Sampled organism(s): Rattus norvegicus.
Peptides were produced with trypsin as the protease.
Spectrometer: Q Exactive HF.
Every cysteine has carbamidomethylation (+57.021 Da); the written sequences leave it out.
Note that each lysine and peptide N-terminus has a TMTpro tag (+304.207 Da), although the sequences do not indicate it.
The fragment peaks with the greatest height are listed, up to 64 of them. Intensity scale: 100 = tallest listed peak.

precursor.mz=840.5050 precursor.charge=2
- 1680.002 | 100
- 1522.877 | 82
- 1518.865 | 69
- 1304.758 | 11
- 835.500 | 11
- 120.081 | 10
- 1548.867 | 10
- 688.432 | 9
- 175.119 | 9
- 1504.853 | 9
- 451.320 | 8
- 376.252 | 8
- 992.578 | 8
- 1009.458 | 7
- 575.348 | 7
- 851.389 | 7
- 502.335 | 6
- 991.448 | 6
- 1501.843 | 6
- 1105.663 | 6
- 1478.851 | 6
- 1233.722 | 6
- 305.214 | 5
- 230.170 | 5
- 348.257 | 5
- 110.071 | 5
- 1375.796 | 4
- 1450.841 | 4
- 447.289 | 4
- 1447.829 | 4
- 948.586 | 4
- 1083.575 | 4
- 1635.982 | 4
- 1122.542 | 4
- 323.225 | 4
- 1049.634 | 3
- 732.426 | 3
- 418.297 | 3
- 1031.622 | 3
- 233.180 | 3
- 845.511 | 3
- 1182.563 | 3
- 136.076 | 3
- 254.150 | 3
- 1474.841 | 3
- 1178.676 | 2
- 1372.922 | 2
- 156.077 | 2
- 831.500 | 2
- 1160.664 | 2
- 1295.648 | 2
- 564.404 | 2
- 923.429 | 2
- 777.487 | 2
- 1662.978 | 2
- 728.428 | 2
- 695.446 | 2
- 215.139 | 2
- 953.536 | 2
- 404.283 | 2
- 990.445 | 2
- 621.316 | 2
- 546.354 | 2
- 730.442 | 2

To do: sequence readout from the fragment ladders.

The precursor at m/z 840.5050, charge 2+, has a neutral mass of 1678.995 Da.

From a start of water plus a proton (19.018), the y ions read from the C-terminal end:
y1 175.119: +156.101 = R
y(n) 502.335: +327.216 = an open gap
y(n) 732.426: +230.091 = a gap (could be E + T, or M + V, in either order)
y(n) 845.511: +113.085 = L/I
y(n) 992.578: +147.067 = F
y(n) 1105.663: +113.085 = L/I
y(n) 1233.722: +128.059 = Q
y(n) 1304.758: +71.036 = A
Step from the final y ion to the whole peptide (MH+): 375.24 = A with the terminal +304.21

b series, reading in from the N-terminus, initial value a proton (1.007):
b1 376.252: +375.245 = A with the terminal +304.21
b2 447.289: +71.037 = A
b3 575.348: +128.059 = Q
b4 688.432: +113.084 = L/I
b5 835.500: +147.068 = F
b6 948.586: +113.086 = L/I
b7 1049.634: +101.048 = T
b8 1178.676: +129.042 = E

Sequence with mass gaps: AAQLFLTE<327.216>R. L stands for leucine or isoleucine, which have the same mass.

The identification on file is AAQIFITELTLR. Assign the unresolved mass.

327.216: LTL, 327.216 by calculation
Its calculated mass is 1678.994 Da, and the precursor gives 1678.995.

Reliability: 99%
Fragment matches:
m/z 120.081: immonium F
m/z 175.119: y1
m/z 305.214: whole tag
m/z 348.257: a1
m/z 376.252: b1
m/z 447.289: b2
m/z 502.335: y4
m/z 575.348: b3
m/z 688.432: b4
m/z 732.426: y6
m/z 831.500: precursor-H2O++
m/z 835.500: b5
m/z 845.511: y7
m/z 948.586: b6
m/z 992.578: y8
m/z 1031.622: b7-H2O
m/z 1049.634: b7
m/z 1105.663: y9
m/z 1160.664: b8-H2O
m/z 1178.676: b8
m/z 1233.722: y10
m/z 1304.758: y11
m/z 1680.002: precursor